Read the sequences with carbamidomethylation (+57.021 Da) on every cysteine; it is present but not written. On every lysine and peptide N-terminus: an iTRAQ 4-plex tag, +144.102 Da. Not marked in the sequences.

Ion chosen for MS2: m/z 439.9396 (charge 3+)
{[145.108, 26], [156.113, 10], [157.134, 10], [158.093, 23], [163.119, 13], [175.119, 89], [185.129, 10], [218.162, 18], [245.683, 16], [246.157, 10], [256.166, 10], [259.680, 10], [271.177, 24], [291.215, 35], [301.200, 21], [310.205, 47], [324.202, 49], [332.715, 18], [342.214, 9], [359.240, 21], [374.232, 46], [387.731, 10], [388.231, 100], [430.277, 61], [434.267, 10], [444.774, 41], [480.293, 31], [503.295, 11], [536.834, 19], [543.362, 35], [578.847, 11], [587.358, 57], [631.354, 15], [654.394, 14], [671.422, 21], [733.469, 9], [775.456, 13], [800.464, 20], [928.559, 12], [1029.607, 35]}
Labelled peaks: 175.119 = y1+ +R, 359.240 = y3+ +AL, 430.277 = y4+ +A, 543.362 = y5+ +L, 671.422 = y6+ +Q, 800.464 = y7+ +E, 536.834 = y8++ +K, 246.157 = b1+ +T, 259.680 = b2++ +K, 324.202 = b3++ +E, 775.456 = b4+ +Q, 388.231 = b4++, 444.774 = b5++ +L, 480.293 = b6++ +A, 158.093 = y1-NH3+, 271.177 = y2-NH3+, 342.214 = y3-NH3+, 654.394 = y6-NH3+, 218.162 = a1+, 434.267 = parent-NH3+++, 157.134 = internal-LA-CO, 185.129 = internal-LA, 256.166 = internal-LAA, 145.108 = whole tag
Rank 1: TKEQLAALR (almost certain)
Mods: only the fixed ones
Monoisotopic mass: 1316.8020 Da
Explained intensity: 65%
Bonds covered: 7 of 8
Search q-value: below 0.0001
Source protein: ATPase inhibitor, mitochondrial (Atp5if1, O35143)
Protein's organism: Mus musculus
Observed mass: 1316.797 Da

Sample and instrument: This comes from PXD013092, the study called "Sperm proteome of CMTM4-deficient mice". Origin (species): Mus musculus. Conditions of this sample: material: sperm; itraq mix: Cmtm4 knockout and wild type. The protease used was trypsin. The instrument used was Q Exactive.